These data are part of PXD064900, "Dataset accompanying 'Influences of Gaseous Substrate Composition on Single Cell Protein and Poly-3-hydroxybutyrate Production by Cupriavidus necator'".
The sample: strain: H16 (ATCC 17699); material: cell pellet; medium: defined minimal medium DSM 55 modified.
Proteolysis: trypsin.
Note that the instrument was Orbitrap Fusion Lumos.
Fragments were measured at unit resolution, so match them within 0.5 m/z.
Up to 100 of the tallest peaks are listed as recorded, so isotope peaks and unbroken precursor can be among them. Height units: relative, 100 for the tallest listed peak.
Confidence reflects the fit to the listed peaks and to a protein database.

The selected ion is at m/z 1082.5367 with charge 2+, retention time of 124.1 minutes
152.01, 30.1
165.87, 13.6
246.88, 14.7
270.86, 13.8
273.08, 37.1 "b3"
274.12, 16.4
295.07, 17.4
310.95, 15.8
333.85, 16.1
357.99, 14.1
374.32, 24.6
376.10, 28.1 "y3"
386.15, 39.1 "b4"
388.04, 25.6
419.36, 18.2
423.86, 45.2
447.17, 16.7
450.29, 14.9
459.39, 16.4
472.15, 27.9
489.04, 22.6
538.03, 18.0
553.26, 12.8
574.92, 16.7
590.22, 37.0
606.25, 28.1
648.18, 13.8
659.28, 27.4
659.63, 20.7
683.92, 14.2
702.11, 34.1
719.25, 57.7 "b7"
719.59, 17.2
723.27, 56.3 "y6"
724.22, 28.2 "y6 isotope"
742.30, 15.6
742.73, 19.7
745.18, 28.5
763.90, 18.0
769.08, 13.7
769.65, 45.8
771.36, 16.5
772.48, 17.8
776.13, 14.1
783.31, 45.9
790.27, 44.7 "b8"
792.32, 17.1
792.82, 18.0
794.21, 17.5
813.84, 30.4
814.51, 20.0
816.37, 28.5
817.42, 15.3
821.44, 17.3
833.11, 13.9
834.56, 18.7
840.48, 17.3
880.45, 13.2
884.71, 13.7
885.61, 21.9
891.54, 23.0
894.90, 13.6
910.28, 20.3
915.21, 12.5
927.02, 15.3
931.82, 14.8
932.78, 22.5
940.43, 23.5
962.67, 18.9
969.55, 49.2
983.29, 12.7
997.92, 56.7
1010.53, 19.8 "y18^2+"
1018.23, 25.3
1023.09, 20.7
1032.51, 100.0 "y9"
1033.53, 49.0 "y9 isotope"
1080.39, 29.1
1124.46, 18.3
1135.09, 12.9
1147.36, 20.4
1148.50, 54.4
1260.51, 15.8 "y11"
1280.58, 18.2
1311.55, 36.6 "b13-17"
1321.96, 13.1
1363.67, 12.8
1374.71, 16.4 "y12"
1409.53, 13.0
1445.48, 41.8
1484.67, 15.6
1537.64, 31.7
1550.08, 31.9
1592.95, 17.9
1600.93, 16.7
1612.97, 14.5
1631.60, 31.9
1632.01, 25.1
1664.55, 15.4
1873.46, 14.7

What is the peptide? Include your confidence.
SGQIDAM(+15.99)ANLDPVISM(+15.99)LTQK, probability 99%

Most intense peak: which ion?
At m/z 1032.51: y9, corresponding to the last 9 residues (PVISMLTQK), charge 1+.

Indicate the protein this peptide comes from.
ABC-type transporter, periplasmic component (H16_A2383, Q0K943), residues 188 to 207.

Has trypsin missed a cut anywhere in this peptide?
The peptide contains none.